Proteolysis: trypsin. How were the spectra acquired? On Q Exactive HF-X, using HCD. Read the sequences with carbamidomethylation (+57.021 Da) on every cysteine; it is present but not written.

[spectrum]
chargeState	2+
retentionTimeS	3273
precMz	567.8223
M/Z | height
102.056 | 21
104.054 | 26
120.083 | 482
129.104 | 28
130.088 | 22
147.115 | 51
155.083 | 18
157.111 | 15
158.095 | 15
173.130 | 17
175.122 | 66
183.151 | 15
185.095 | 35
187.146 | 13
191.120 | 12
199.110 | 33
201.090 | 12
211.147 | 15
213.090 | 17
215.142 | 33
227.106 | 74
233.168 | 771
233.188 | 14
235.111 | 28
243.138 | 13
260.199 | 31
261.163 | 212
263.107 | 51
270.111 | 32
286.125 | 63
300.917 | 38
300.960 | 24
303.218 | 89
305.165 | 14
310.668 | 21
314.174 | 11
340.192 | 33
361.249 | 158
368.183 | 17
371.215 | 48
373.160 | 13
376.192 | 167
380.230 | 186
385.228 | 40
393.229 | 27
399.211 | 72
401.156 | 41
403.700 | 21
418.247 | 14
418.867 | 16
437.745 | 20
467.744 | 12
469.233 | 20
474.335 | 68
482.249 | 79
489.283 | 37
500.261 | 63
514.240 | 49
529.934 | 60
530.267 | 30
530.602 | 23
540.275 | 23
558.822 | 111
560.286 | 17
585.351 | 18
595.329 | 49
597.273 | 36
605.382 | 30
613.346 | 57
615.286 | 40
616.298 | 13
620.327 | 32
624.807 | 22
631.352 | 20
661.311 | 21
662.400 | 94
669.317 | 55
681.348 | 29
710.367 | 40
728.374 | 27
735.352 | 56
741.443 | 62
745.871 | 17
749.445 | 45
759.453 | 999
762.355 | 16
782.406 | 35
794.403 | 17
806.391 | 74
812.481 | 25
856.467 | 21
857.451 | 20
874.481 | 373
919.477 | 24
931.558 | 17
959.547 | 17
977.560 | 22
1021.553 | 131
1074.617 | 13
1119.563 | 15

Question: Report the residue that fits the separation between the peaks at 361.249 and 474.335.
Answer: Measured gap 113.086 versus residue mass 113.084: a match to leucine or isoleucine (L/I).

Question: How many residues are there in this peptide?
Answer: The peptide has 10 residues.

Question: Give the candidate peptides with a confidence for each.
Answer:
1. IFDPGMITLK (near certain)

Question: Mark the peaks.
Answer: 147.115 [y1], 260.199 [y2], 361.249 [y3], 474.335 [y4], 605.382 [y5], 662.400 [y6], 759.453 [y7], 380.230 [y7^2], 874.481 [y8], 437.745 [y8^2], 1021.553 [y9], 261.163 [b2], 376.192 [b3], 530.267 [b5], 661.311 [b6], 129.104 [y1-H2O], 130.088 [y1-NH3], 741.443 [y7-H2O], 856.467 [y8-H2O], 857.451 [y8-NH3], 233.168 [a2], 558.822 [prec-H2O^2], 155.083 [int(PG)], 185.095 [int(DP-CO)], 187.146 [int(IT-CO)], 213.090 [int(DP)], 215.142 [int(IT)], 235.111 [int(FD-CO)], 263.107 [int(FD)], 270.111 [int(DPG)], 286.125 [int(PGM)], 399.211 [int(PGMI)], 401.156 [int(DPGM)], 500.261 [int(PGMIT)], 613.346 [int(PGMITL)], 104.054 [immonium M], 120.083 [immonium F]

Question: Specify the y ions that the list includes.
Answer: y1, y2, y3, y4, y5, y6, y7, y8 and y9.

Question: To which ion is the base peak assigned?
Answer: The ion y7 accounts for m/z 759.453: the last 7 residues (PGMITLK), charge 1+.

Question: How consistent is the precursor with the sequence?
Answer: The computed m/z is 567.8150; the error is therefore +12.8 ppm.

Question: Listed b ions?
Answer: b2, b3, b5 and b6.